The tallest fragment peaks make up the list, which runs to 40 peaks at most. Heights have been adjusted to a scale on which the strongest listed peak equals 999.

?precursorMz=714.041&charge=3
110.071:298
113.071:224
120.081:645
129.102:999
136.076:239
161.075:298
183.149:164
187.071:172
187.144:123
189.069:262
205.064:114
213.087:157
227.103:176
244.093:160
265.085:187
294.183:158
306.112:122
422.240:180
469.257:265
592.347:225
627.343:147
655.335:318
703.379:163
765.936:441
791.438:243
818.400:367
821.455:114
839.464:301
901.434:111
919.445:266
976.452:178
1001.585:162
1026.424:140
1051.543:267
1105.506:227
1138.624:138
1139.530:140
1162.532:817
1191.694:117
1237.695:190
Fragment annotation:
* 422.240 = y3 +KFQ
* 592.347 = y5 +GI
* 791.438 = y7 +AQ
* 1001.585 = y9 +PL
* 205.064 = b2 +TC
* 306.112 = b3 +T
* 1139.530 = b10
* 703.379 = y6-NH3
* 120.081 = F immonium
* 136.076 = Y immonium
Leading candidate: TCTINYSKDLPLAQGIKFQ
Match probability: 0.90
Modifications: none
Molecular formula: C96H154N24O29S
Cleavages seen: 6 of 18
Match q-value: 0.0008
Observed mass: 2139.101 Da

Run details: The study's record names Escherichia coli and Homo sapiens. Sample details: strain: A549; material: cells. The samples were not digested with a protease. Data were collected with HCD fragmentation on Orbitrap Exploris 480.